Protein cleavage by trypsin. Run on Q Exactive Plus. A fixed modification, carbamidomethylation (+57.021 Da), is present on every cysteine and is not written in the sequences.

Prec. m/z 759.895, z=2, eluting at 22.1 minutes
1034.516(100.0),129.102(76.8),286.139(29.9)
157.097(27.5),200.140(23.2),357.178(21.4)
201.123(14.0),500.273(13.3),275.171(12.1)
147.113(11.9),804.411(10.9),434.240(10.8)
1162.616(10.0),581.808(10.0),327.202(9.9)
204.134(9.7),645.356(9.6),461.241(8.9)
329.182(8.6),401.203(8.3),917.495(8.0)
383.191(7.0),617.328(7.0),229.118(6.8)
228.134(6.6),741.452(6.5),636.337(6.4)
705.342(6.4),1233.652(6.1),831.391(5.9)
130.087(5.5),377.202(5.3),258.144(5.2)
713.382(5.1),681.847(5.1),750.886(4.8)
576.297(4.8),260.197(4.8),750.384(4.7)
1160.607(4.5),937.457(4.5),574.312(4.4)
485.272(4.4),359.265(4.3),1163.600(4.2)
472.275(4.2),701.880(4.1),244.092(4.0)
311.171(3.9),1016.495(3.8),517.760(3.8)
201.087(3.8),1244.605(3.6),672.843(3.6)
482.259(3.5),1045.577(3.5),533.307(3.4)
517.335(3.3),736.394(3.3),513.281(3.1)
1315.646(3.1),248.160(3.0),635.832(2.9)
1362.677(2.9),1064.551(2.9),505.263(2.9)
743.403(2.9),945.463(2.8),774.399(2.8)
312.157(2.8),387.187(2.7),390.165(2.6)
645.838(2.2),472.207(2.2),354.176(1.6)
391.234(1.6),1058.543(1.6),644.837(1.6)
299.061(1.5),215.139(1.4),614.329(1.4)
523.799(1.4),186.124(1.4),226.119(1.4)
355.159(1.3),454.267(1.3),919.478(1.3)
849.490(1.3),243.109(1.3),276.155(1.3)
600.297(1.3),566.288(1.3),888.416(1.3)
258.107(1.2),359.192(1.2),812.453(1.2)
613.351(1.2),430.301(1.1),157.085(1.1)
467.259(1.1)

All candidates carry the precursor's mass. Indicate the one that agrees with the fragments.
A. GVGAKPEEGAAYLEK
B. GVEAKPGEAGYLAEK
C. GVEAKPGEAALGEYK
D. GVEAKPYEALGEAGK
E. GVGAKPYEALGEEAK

GVEAKPYEALGEAGK, candidate D.

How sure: 99%
Fragment annotation: y10 1034.516, a2 129.102, b3 286.139, b2 157.097, int(AK) 200.140, b4 357.178, int(VE-CO) 201.123, y3 275.171, y1 147.113, y11 1162.616, y11(2+) 581.808, y2 204.134, y7 645.356, y5 461.241, a4 329.182, y12(2+) 617.328, int(VE) 229.118, y12 1233.652, y1-NH3 130.087, a3 258.144, y13(2+) 681.847, parent-H2O(2+) 750.886, y9 937.457, b5 485.272, y10-H2O 1016.495, y10(2+) 517.760, int(EA) 201.087, b12 1244.605, y13-H2O(2+) 672.843, b13 1315.646, y13 1362.677, b9 945.463, y8 774.399, y4-NH3 387.187, int(PYE) 390.165, b10 1058.543, y2-H2O 186.124, int(GEA) 258.107, b5-H2O 467.259